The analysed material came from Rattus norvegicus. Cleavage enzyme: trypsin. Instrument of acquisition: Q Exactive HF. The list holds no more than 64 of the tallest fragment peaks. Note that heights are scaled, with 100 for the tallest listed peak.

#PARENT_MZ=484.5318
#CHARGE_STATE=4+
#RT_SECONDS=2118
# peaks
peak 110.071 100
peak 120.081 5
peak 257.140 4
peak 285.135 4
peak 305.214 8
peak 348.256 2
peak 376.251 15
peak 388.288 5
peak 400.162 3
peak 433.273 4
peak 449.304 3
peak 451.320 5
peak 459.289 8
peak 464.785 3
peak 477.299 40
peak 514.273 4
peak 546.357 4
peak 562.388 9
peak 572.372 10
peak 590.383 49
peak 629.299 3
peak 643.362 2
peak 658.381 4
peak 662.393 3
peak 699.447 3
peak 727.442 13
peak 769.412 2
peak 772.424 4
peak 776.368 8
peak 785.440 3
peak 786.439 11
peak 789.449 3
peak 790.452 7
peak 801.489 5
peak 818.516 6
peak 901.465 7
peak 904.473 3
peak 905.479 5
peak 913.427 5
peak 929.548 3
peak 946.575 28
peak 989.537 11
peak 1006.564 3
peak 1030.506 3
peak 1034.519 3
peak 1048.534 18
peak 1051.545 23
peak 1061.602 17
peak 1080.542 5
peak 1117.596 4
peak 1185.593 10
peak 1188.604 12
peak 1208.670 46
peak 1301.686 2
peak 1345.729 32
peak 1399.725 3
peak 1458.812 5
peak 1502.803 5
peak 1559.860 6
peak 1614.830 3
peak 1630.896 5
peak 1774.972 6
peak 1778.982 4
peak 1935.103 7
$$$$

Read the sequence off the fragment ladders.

A precursor at m/z 484.5318 with charge 4+ means a neutral mass of 1934.098 Da.

y ladder, read from the C-terminal end, beginning with water plus a proton (19.018):
y1 451.320: +432.302 = K(+304.21)
y(n) 818.516: +367.196 = a gap, left open
y(n) 946.575: +128.059 = Q
y(n) 1061.602: +115.027 = D
y(n) 1208.670: +147.068 = F
y(n) 1345.729: +137.059 = H
y(n) 1458.812: +113.083 = L/I
y(n) 1559.860: +101.048 = T
From the end of the y ladder to the whole peptide (MH+): 375.25 = A with the terminal +304.21

The b series is read from the N-terminus and starts from a proton (1.007):
b1 376.251: +375.244 = A with the terminal +304.21
b2 477.299: +101.048 = T
b3 590.383: +113.084 = L/I
b4 727.442: +137.059 = H
b6 989.537: +262.095 = perhaps D + F, or M + M (order unknown)
b7 1117.596: +128.059 = Q

Result: [TMTpro]-ATLHFDQ[gap 367.196]K[TMTpro], incomplete where a mass is shown. Mass does not tell L from I, so L stands for either.

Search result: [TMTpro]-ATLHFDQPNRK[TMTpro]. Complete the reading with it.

Gap 367.196 -> PNR (367.197)
Calculated mass 1934.098 Da; observed 1934.098 Da.

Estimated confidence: secure
Peak assignments: 451.320 y1; 818.516 y4; 946.575 y5; 1061.602 y6; 1208.670 y7; 1345.729 y8; 1458.812 y9; 1559.860 y10; 376.251 b1; 477.299 b2; 590.383 b3; 727.442 b4; 989.537 b6; 1117.596 b7; 801.489 y4-NH3; 929.548 y5-NH3; 459.289 b2-H2O; 572.372 b3-H2O; 348.256 a1; 449.304 a2; 562.388 a3; 699.447 a4; 1935.103 precursor; 257.140 int. HF-CO; 285.135 int. HF; 400.162 int. HFD; 110.071 H immonium; 120.081 F immonium; 305.214 whole tag